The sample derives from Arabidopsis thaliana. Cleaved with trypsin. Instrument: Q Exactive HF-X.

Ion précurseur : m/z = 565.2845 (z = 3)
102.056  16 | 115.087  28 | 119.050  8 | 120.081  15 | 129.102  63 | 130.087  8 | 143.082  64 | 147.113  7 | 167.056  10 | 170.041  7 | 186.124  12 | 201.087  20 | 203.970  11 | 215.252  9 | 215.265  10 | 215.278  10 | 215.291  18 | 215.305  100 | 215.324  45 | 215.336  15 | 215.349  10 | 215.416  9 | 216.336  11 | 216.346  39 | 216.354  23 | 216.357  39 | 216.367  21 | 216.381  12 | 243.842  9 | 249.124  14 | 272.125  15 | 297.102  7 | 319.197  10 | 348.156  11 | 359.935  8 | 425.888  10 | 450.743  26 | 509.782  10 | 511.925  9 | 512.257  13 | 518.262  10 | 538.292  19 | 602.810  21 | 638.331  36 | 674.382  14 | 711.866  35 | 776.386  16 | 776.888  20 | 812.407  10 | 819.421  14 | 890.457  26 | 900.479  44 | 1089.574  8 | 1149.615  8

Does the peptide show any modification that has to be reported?
No, none.

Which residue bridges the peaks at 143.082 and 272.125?
A difference of 129.043 is observed; it matches glutamate (E), residue mass 129.043.

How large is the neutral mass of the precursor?
1692.832 Da = 3 × (m/z − 1.00728).

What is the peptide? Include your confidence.
AAEFAEGKAGEAKDATK (confidence 0.99)

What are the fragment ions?
* 102.056 = Imm-E
* 115.087 = a2
* 120.081 = Imm-F
* 129.102 = y1-H2O
* 130.087 = y1-NH3
* 143.082 = b2
* 147.113 = y1
* 272.125 = b3
* 319.197 = y3
* 348.156 = int. AEF
* 509.782 = y10^2
* 538.292 = y11^2
* 602.810 = y12^2
* 638.331 = y13^2
* 711.866 = y14^2
* 776.386 = y15^2
* 776.888 = y15^2 13C
* 819.421 = y8
* 890.457 = y9

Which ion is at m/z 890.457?
The peak at m/z 890.457 comes from y9, that is, the last 9 residues (AGEAKDATK), charge 1+.

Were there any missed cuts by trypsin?
The enzyme failed to cut after K8 and K13, giving a count of 2.

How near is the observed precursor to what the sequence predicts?
Calculated m/z 565.2846 implies an error of -0.1 ppm.